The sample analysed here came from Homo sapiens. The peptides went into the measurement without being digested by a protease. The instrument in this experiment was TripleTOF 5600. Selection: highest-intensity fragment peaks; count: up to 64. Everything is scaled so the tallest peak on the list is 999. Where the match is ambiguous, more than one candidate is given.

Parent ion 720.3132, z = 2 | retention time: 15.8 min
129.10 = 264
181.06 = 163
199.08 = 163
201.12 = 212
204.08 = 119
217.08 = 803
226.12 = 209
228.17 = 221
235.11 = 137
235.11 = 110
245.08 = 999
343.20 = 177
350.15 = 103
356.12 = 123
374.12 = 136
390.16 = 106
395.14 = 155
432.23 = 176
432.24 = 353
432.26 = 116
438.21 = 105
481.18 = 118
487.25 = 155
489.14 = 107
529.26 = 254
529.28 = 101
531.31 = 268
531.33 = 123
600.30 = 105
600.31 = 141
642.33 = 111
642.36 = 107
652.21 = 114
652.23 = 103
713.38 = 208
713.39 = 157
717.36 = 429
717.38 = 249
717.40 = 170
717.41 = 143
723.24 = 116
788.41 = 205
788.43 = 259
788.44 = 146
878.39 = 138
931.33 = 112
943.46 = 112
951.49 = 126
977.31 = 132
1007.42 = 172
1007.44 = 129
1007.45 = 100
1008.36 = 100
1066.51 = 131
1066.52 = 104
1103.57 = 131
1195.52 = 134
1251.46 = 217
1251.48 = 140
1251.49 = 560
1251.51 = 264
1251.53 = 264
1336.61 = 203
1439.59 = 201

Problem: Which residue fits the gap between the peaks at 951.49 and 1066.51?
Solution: A residue mass of 115.03, that of aspartate (D), matches the observed gap of 115.02.

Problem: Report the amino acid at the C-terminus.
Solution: Glycine, G.

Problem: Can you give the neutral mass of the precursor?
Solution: Neutral mass = 2 × (m/z − 1.00728) = 1438.612 Da.

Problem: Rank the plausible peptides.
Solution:
1. DEEDYAGEVKDLG (prob. 0.99)

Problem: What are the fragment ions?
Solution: b2 at 245.08 | a2 at 217.08 | y4 at 432.24 | y5 at 531.31 | b11 at 1251.51 | y7 at 717.38 | y8 at 788.41 | internal VKD at 343.20 | b3 at 374.12 | y10 at 1066.51 | y9 at 951.49 | b6 at 723.24 | b5 at 652.21 | b9 at 1008.36